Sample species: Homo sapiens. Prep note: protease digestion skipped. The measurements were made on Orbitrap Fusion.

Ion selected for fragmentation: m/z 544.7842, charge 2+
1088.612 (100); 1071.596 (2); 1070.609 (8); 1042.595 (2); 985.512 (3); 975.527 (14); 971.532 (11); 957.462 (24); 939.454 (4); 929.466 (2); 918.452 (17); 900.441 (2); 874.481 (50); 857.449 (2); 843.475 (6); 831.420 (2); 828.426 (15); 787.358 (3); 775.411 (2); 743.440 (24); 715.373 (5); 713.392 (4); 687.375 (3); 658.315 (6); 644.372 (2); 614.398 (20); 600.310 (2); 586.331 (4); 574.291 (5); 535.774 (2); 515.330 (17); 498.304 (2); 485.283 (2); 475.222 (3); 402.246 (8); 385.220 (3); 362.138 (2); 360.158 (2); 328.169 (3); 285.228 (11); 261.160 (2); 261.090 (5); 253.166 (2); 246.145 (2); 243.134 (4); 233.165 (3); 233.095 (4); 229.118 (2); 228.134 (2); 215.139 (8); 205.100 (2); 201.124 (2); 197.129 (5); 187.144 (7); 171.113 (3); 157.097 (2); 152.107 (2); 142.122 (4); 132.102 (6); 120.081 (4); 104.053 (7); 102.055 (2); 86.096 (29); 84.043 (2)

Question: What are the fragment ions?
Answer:
| m/z | ion |
|---|---|
| 132.102 | y1 +L |
| 831.420 | y7 |
| 918.452 | y8 +S |
| 171.113 | b2 +GL |
| 485.283 | b5 +SAR |
| 600.310 | b6 +D |
| 713.392 | b7 +L |
| 828.426 | b8 +D |
| 957.462 | b9 +E |
| 243.134 | y2-H2O |
| 900.441 | y8-H2O |
| 939.454 | b9-H2O |
| 929.466 | a9 |
| 535.774 | precursor-H2O++ |
| 385.220 | internal RDL |
| 84.043 | E-H2O immonium |
| 86.096 | L/I immonium |
| 102.055 | E immonium |

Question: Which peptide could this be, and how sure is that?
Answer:
* GLSARDLDEL - near certain
Looks chimeric with: LTMEVIRQV, 2+, precursor 544.81. Ions: b2 215.139, y2 246.145, y3 402.246, b4 475.222, y4 515.330, b5 574.291, y5 614.398, b6 687.375, y6 743.440, b7 843.475, y7 874.481, b8 971.532, y8 975.527